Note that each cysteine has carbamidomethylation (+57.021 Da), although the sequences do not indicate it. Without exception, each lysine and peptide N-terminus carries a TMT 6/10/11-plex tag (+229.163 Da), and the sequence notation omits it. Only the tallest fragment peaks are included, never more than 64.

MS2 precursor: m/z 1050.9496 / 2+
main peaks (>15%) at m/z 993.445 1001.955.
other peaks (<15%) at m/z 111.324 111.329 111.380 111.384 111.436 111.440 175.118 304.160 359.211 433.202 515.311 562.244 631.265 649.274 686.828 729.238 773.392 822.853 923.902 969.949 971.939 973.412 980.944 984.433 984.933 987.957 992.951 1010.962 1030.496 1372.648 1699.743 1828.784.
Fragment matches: y1 +R = 175.118; y2 +E = 304.160; y3 +E = 433.202; y4 +E = 562.244; y5 +S[Phospho] = 729.238; b1 +E = 359.211; b2 +R = 515.311; b4 +EE = 773.392; b6 +QE = 1030.496; b9 +IND = 1372.648; b9++ = 686.828; y5-H3PO4 = 631.265; y8-H3PO4 = 973.412; y13-H3PO4++ = 822.853; b12-H3PO4 = 1699.743; b13-H3PO4 = 1828.784; parent-H3PO4++ = 1001.955
Peptide call: EREEQEINDS[Phospho]EEER, almost certain
PTMs: phosphorylation on S10 | Chemical formula: C77[13C]4H131N23[15N]O39P | Backbone bonds with an ion: 9 of 13 | From protein: Heterogeneous nuclear ribonucleoproteins C1/C2 isoform X1 (hnrnpc, A0AB32TXW0) | Taxon: Danio rerio

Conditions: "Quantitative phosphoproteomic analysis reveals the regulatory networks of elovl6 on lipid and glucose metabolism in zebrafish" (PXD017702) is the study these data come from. Source organism: Danio rerio. Experimental condition: material: liver; extract: IMAC phosphopeptide enrichment; tmt mix: wild type and elovl6 knockout livers. For digestion, trypsin was used. Measured on Q Exactive Plus (HCD).